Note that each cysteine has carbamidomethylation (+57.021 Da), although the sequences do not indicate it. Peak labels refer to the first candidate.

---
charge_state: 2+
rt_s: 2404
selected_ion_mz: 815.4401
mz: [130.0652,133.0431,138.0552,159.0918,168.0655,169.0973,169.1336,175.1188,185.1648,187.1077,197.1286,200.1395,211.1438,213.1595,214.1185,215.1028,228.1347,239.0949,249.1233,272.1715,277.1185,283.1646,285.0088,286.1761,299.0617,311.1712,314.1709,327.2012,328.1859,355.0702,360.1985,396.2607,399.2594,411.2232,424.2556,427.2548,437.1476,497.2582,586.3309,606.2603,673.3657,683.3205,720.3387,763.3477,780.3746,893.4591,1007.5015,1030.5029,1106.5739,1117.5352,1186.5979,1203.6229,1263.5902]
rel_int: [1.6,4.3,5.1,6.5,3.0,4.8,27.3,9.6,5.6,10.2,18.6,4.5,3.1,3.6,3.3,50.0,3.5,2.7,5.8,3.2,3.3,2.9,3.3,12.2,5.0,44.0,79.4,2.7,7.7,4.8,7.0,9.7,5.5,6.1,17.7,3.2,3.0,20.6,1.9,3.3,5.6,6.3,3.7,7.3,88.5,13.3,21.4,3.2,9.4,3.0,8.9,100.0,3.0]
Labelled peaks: y1 +R at 175.1188; y3 +GQ at 360.1985; y4 +H at 497.2582; y6 +GE at 683.3205; y7 +P at 780.3746; y8 +L at 893.4591; y9 +N at 1007.5015; y10 +V at 1106.5739; y11 +P at 1203.6229; b2 +VD at 215.1028; b3 +V at 314.1709; b4 +L at 427.2548; y7-NH3 at 763.3477; y11-NH3 at 1186.5979; a2 at 187.1077; a3 at 286.1761; a4 at 399.2594; internal PV-CO at 169.1336; internal VL-CO at 185.1648; internal PV at 197.1286; internal NL-CO at 200.1395; internal LP at 211.1438; internal VL at 213.1595; internal VN at 214.1185; internal NL at 228.1347; internal PVN at 311.1712; internal VNL at 327.2012; internal DVL at 328.1859; internal LPVN at 424.2556; internal PGEHGQ at 606.2603
Candidate: VDVLPVNLPGEHGQR
Estimated probability: 0.99
Theoretical neutral mass: 1628.8635 Da
Precursor error: +1.3 ppm
Bond coverage: 11 of 14
From protein: Fibronectin (FN1, Q28377)
Observed mass: 1628.866 Da
Order not shown by the fragments: V1-D2, G10-E11, G13-Q14
Probably mixed in: FECSSGLM(+15.99)LDGPTEIHCSADGNWSGEKPR, charge 4, m/z 814.10; its peaks: y2 at 272.1715; b2 at 277.1185; b3 at 437.1476; y5 at 586.3309; y6 at 673.3657; y9 at 1030.5029

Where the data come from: The sample is from Equus caballus. Digestion of the proteins employed trypsin. Instrument used: Q Exactive.